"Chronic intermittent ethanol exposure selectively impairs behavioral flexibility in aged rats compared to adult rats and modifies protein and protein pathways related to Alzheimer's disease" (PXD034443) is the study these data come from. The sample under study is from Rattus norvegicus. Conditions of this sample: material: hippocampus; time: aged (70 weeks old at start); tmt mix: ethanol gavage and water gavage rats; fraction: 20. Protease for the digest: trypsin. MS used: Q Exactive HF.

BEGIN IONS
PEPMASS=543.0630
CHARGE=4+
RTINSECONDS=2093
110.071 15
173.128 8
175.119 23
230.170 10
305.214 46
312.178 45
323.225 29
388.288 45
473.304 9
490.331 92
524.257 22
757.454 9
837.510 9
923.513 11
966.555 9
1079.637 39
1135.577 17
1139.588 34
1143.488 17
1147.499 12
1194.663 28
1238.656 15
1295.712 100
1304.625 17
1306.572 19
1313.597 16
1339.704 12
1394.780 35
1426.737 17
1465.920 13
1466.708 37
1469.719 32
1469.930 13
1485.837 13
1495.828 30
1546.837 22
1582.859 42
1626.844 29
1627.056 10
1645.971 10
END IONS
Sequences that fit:
1) (tmtpro)-KGPSTVTDLEETK(tmtpro)R (80%)
2) K(tmtpro)GPSTVTDLEETK(tmtpro)R (15%)
Protein match: AP-2 complex subunit alpha-2 (Ap2a2, P18484)
Organism: Rattus norvegicus
Annotation, taking the likeliest candidate:
| m/z | ion |
|---|---|
| 175.12 | y(1) |
| 305.21 | intact tag |
| 473.30 | b(2)-NH3 |
| 490.33 | b(2) |
| 757.45 | b(5)-H2O |
| 837.51 | y(4) |
| 966.56 | y(5) |
| 1079.64 | y(6) |
| 1194.66 | y(7) |
| 1295.71 | y(8) |
| 1394.78 | y(9) |
| 1495.83 | y(10) |
| 1582.86 | y(11) |